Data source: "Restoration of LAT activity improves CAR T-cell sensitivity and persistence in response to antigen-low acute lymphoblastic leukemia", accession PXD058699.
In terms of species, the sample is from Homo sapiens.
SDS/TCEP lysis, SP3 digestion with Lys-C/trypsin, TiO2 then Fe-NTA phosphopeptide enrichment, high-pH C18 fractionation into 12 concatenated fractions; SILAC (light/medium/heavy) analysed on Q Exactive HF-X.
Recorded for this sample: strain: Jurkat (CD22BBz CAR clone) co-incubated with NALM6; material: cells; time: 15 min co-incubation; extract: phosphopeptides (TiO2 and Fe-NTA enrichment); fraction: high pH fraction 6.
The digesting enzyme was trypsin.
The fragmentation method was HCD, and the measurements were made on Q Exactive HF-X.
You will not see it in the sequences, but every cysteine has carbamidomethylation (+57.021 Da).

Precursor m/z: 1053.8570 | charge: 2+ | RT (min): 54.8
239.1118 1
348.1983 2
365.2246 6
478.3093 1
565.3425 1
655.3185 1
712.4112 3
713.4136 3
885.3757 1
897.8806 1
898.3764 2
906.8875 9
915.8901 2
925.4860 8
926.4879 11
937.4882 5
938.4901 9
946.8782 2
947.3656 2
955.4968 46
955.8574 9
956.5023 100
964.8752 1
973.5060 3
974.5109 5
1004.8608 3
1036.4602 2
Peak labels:
  655.32 b6-H3PO4
  885.38 b8-H3PO4
  1004.86 precursor-H3PO4²⁺
Leading candidate: RNSIS(ph)DDDT(ph)DS(ph)EDELR [long shot, 30%]; or RNS(ph)ISDDDT(ph)DS(ph)EDELR [long shot, 25%]
Measured neutral mass: 2105.699 Da